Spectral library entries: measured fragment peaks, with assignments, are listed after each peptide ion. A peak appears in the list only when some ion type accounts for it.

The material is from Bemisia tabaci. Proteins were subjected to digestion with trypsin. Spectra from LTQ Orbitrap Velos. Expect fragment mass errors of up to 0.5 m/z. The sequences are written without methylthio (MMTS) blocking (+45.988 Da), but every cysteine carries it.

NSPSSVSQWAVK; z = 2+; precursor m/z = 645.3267
503.35	2	y4
544.82	100	y10(2+)
554.23	4	b6-H2O
572.20	3	b6
588.29	5	y11(2+)
631.38	4	y5
636.27	49	precursor-H2O(2+)
718.36	14	y6
817.36	4	y7
904.34	3	y8
991.32	3	y9
1088.39	14	y10
1089.37	3	y10 iso1
1143.38	4	b11
Chance of being right: 0.99